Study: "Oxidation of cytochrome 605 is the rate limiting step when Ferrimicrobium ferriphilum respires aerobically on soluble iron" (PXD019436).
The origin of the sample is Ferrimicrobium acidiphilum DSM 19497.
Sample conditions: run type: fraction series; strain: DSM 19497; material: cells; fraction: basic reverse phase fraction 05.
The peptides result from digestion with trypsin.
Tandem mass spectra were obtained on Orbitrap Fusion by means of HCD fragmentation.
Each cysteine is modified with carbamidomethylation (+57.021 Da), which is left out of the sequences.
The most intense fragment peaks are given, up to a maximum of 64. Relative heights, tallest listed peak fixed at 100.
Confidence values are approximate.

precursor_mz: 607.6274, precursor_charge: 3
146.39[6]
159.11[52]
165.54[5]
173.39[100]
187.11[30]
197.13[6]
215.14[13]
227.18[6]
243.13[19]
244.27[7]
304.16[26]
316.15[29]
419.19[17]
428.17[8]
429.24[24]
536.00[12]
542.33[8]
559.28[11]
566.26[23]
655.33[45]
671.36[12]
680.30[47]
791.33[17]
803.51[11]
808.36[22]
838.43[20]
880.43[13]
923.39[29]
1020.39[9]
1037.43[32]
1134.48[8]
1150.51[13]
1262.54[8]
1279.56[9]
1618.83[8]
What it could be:
- SVEILELNDQNFDER [0.99]
PTMs: none
Elemental formula: C77H121N21O30
Mass error: +0.8 ppm
Bond coverage: 12 of 14
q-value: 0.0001
Species: Ferrimicrobium acidiphilum
Assignments: y_2+ (304.16), y_3+ (419.19), y_4+ (566.26), y_5+ (680.30), y_6+ (808.36), y_7+ (923.39), y_8+ (1037.43), y_9+ (1150.51), y_10+ (1279.56), b_2+ (187.11), b_3+ (316.15), b_4+ (429.24), b_5+ (542.33), b_6+ (671.36), y_6-NH3+ (791.33), y_10-NH3+ (1262.54), a_2+ (159.11), EI-CO internal (215.14), IL internal (227.18), EI internal (243.13)